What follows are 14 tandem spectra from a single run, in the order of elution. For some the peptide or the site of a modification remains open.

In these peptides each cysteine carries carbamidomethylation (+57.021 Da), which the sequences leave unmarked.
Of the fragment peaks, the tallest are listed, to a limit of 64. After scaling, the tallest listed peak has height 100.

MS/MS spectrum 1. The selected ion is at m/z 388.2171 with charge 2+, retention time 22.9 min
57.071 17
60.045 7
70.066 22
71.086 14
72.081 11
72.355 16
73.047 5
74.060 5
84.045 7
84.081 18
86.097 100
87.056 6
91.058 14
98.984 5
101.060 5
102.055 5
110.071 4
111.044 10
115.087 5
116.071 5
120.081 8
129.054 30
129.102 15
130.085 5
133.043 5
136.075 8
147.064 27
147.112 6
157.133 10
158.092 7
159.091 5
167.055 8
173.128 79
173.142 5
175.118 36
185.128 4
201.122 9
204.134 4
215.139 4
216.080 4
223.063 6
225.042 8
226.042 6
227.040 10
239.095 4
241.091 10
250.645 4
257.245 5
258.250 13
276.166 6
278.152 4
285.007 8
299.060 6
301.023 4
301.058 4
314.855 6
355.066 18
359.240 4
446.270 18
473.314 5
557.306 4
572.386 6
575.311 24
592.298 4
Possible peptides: {"SLESAIR": "weak, 55%", "anything else": "weak, 45%"}
Assigned peaks: a1 at 60.045, imm E-H2O at 84.045, imm L/I at 86.097, imm E at 102.055, y1-NH3 at 158.092, a2 at 173.128, y1 at 175.118, b2 at 201.122, y3 at 359.240, y4 at 446.270, y5-H2O at 557.306, y5 at 575.311

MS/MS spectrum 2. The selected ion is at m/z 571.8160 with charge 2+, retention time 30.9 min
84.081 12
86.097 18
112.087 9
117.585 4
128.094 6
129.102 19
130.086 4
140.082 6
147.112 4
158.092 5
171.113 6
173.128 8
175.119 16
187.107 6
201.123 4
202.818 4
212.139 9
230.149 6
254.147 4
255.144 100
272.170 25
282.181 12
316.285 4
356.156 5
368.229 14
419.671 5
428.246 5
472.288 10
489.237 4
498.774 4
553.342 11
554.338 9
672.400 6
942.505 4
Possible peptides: {"KPGKTANSSPR": "very weak, 35%", "anything else": "moderate, 65%"}
Assigned peaks: imm K-NH3 at 84.081, imm R-NH3 at 112.087, y1-NH3 at 158.092, y1 at 175.119, int. KT-H2O at 212.139, int. KT at 230.149, y2-NH3 at 255.144, y2 at 272.170, y10-H2O^2 at 498.774

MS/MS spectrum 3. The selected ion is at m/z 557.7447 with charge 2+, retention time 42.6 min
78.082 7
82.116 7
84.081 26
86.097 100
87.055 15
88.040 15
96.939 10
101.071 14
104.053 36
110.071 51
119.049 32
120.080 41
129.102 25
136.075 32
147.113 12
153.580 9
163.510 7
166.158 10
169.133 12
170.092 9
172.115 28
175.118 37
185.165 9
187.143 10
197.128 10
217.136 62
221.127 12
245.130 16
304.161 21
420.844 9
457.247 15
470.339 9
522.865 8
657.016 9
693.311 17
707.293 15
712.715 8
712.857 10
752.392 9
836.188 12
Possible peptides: not identified

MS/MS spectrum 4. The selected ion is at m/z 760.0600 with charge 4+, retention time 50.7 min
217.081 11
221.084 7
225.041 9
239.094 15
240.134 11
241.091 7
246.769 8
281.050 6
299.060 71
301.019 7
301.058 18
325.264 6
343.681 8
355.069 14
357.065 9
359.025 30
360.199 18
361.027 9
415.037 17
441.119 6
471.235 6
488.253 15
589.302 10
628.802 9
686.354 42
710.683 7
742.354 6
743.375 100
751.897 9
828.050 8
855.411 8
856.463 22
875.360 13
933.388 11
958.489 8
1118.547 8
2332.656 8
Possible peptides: unidentified

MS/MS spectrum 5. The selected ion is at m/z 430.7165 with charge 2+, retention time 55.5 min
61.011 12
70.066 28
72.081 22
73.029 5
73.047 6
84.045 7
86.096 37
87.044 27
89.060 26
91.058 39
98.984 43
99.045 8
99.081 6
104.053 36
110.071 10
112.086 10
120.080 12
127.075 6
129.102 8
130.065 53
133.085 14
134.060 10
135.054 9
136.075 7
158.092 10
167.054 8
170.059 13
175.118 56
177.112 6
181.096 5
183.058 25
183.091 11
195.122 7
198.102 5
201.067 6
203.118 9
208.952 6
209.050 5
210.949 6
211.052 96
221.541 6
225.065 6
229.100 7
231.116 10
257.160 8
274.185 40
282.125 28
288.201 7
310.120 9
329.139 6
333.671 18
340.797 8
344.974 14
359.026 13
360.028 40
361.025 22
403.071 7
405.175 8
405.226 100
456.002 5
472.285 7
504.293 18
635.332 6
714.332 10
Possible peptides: no reliable match

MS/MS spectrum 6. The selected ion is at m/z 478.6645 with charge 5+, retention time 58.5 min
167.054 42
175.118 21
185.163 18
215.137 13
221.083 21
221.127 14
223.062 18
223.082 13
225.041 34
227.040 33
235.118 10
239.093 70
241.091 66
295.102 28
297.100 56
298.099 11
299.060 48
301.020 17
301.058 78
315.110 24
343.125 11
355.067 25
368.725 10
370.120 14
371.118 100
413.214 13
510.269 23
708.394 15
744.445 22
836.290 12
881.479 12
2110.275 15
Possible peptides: {"ATLSHLLHYKPITLQYPHEK": "weak, 50%", "anything else": "weak, 50%"}
Assigned peaks: b7^2 at 368.725, y3 at 413.214, b5 at 510.269

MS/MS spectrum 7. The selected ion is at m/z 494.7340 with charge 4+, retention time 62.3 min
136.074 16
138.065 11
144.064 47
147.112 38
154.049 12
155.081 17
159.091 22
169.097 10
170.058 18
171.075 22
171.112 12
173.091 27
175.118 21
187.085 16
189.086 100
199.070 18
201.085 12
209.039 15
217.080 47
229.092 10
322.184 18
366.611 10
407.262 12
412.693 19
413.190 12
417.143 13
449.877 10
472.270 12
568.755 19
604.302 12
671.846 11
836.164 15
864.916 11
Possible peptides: no reliable match

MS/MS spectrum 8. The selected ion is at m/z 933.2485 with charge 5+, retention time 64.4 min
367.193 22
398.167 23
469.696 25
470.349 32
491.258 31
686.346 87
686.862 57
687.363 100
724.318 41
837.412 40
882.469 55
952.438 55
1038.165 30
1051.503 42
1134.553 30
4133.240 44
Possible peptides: none found

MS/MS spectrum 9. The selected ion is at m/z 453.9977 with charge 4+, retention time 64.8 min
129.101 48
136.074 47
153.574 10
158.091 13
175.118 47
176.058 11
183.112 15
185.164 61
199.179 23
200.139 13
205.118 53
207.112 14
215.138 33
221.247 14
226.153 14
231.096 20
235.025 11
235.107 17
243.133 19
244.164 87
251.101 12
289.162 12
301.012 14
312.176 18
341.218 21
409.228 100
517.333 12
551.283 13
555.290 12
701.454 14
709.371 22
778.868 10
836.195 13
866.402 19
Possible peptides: unassigned

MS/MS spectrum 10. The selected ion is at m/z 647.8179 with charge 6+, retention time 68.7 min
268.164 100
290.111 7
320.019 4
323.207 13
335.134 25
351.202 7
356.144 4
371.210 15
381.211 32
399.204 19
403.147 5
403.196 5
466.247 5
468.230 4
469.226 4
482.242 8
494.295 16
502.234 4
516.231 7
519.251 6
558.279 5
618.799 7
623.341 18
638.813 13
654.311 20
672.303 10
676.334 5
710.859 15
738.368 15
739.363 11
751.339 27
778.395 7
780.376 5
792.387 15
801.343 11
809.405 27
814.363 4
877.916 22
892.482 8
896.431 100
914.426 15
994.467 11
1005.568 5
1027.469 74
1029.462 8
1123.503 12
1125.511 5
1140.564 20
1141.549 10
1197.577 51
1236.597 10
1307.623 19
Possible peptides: unknown
Some peaks fit a peptide that may have been co-isolated: SVGNYIALEDKPGDMFGK (3+, m/z 647.65): y3 at 351.202, y4 at 482.242, y9 at 994.467, y10 at 1123.503, y11 at 1236.597, y12 at 1307.623

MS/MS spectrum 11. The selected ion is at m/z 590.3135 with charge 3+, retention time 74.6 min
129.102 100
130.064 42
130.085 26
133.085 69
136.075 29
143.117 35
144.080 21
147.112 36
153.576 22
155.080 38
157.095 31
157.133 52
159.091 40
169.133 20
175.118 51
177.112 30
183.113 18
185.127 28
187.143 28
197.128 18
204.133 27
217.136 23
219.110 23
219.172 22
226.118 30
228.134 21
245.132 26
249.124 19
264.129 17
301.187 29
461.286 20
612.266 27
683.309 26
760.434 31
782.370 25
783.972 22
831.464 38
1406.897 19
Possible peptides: {"GVPGAWEAAVAGIEASKR": "strong, 90%"}
Intensity explained: 31%
Protein match: Putative Radical SAM superfamily protein, Coenzyme PQQ synthesis protein E (NITMOv2_0497, A0A0K2G7K8)
Organism: Nitrospira moscoviensis
Order taken from the database: G1-V2, P3-V10, G12-E14, A15-K17
Assigned peaks: a2 at 129.102, b2 at 157.095, imm W at 159.091, y1 at 175.118, int. PGA at 226.118, int. VAG at 228.134, y4 at 461.286, y7 at 760.434, y8 at 831.464

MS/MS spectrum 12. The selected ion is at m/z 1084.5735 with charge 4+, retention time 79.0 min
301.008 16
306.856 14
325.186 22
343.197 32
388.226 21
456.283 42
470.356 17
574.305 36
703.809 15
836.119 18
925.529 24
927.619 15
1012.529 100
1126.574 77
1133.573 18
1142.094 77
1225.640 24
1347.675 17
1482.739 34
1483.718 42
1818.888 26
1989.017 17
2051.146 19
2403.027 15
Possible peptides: not identified

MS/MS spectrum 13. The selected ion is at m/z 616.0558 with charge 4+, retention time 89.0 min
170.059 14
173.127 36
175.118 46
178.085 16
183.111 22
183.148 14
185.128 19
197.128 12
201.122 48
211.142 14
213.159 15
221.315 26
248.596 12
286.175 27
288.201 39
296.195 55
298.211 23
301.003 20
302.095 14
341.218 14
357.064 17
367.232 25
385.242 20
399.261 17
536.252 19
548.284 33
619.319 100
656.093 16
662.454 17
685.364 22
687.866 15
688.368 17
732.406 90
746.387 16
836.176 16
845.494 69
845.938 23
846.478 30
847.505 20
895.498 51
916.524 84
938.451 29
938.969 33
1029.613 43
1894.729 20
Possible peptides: not identified
Some peaks fit a peptide that may have been co-isolated: VTIALLAMELR (2+, m/z 615.36): y1 at 175.118, b2 at 201.122, y2 at 288.201, b4 at 385.242, y4 at 548.284, y5 at 619.319, y6 at 732.406, y7 at 845.494, y8 at 916.524, y9 at 1029.613

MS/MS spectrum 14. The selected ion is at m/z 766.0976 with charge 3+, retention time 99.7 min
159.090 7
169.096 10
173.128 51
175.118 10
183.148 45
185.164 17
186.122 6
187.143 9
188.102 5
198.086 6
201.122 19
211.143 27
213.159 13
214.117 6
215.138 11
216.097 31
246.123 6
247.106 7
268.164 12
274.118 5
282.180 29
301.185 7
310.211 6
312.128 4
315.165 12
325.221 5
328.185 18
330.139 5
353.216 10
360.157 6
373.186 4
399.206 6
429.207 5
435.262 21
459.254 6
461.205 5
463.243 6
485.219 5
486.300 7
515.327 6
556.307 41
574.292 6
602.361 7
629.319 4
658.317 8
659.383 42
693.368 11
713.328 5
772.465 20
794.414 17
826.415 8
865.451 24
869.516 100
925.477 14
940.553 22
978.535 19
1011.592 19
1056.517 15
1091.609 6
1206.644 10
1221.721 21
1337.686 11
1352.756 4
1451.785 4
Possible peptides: not identified
Some peaks fit a peptide that may have been co-isolated: SLNTNVITLMDLLATHPSAGPK (3+, m/z 765.08): b2 at 201.122, y3 at 301.185, b3 at 315.165, y5 at 459.254, y6 at 556.307, y7 at 693.368, y8 at 794.414, y9 at 865.451, y10 at 978.535, y12 at 1206.644, y13 at 1337.686

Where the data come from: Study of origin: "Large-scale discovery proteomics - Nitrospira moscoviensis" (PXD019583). The material is from Nitrospira moscoviensis. The sample: run type: fraction series; strain: M-1; genome: NZ_CP011801.1; material: cells; medium: NOB mineral salts medium with nitrite; setting: membrane bioreactor, steady state; extract: soluble protein fraction, high pH reversed-phase fractionated; fraction: high pH fraction 8. Protease for the digest: trypsin. Mass spectrometer: Q Exactive.